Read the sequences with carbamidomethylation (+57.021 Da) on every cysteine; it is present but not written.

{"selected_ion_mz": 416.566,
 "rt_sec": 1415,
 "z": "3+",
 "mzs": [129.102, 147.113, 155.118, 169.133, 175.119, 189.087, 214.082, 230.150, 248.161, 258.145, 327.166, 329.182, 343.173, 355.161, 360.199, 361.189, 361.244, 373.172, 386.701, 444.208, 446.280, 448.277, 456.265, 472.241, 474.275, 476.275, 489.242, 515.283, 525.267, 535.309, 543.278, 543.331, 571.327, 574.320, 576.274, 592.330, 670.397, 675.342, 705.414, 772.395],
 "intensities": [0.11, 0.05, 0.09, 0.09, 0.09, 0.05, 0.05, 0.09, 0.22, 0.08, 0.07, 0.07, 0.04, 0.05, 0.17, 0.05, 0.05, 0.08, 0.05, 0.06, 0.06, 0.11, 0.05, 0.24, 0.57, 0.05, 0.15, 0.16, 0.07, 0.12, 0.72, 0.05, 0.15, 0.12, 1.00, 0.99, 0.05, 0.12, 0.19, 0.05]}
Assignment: KEDVAIGSSITK
P(correct): 99%
Mods: none | Chemical formula: C53H94N14O20 | Calculated monoisotopic mass: 1246.6769 Da | Protein match: Condensin complex subunit 1 (dpy-28, Q9U2M1) | Protein positions: 1412-1423 | Species: Caenorhabditis elegans | Neutral mass: 1246.676 Da | Order not shown by the fragments: K1-E2
Fragment ions: {"y1 +K": 147.113, "y2 +T": 248.161, "y3 +I": 361.244, "y4 +S": 448.277, "y5 +S": 535.309, "y6 +G": 592.330, "y7 +I": 705.414, "b2 +KE": 258.145, "b3 +D": 373.172, "b4 +V": 472.241, "b5 +A": 543.278, "y1-H2O": 129.102, "y6-H2O": 574.320, "b3-H2O": 355.161, "b5-H2O": 525.267, "a2": 230.150, "a5": 515.283, "internal AIGS": 329.182}
Probable second peptide in the scan: KTMIPVSENAR, charge 3, m/z 415.89; its peaks: y1 175.119, y3 360.199, b3 361.189, b4 474.275, y4 489.242, b5 571.327, y5 576.274, b6 670.397, y6 675.342, y7 772.395

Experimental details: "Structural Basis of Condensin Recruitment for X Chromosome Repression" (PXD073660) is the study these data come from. The sample originates from Caenorhabditis elegans. The sample: treatment: BS3 cross-linking; dose: 0.5 mM BS3; extract: in-gel trypsin digest of cross-linked bands. Protease for the digest: trypsin. Data acquired on Orbitrap Ascend.